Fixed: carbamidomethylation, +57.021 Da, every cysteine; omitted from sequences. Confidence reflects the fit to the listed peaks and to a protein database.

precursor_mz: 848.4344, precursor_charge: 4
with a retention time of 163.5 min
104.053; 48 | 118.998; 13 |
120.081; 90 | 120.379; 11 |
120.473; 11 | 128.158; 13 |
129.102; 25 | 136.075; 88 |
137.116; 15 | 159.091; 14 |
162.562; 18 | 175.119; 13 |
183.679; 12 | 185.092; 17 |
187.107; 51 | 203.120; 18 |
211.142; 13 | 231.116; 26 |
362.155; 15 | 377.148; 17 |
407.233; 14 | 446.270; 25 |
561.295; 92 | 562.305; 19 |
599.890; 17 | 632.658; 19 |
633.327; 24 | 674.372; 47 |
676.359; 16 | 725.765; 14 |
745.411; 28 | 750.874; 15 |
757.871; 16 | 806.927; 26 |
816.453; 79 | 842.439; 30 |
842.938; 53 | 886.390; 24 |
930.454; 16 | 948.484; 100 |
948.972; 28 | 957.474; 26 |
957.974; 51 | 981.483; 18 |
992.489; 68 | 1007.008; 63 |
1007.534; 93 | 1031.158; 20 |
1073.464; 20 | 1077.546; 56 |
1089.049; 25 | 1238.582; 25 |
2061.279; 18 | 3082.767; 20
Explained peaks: 175.119 [y1]; 446.270 [y4]; 561.295 [y5]; 674.372 [y6]; 745.411 [y7]; 816.453 [y8]; 842.439 [y16++]; 957.474 [y18++]; 1007.008 [y19++]; 187.107 [b2]; 407.233 [b7++]; 948.484 [y18-H2O++]; 948.972 [y18-NH3++]; 120.081 [Imm-F]; 136.075 [Imm-Y]; 159.091 [Imm-W]; 842.938 [y16++ isotope]; 957.974 [y18++ isotope]
Top hit: SVKVWNVAENSYVETLFGHQDAVAALDALSR as its M+1 isotope 85% or none of these 15%
PTMs: none; Molecular formula: C151H233N41O48; Intensity explained: 51%; Backbone bonds with an ion: 11 of 30; Species: Homo sapiens; Order not fixed by the main ion series: S1-V2, K3-V7, A8-Y12, E14-T15, L16-V23, A28-S30

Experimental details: The sample was obtained from Homo sapiens. Experimental condition: material: UPS1 protein standard spike-in; dose: 100 fmol UPS1; method: Q Exactive shotgun LC-MS/MS. Digestion protease: trypsin. Note that fragmentation was by HCD.